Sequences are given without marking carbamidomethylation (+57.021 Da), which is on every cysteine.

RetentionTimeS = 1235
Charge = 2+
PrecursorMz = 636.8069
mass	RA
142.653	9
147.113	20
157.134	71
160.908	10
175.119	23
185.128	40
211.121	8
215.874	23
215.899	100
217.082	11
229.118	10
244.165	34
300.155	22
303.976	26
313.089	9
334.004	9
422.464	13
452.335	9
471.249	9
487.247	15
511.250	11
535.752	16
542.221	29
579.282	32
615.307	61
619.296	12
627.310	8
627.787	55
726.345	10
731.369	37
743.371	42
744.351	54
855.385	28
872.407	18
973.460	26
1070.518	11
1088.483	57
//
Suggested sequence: ALDTQEGADQPK, 0.99
Molecular formula: C52H85N15O22
Explained intensity: 50%
Bond coverage: 8 of 11
Precursor neutral mass: 1271.599 Da
Matched peaks: 157.134: a2, 615.307: y6, 1088.483: y10, 744.351: y7, 185.128: b2, 244.165: y2, 855.385: y8-NH3, 973.460: y9, 300.155: b3, 147.113: y1, 872.407: y8, 487.247: y4, 217.082: internal DT, 511.250: b5-H2O, 726.345: y7-H2O, 229.118: internal LD

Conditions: This one is from Bos taurus. Recorded for this sample: material: testes parenchyma. Proteins were proteolysed with trypsin. Instrument: Q Exactive (fragmentation by HCD).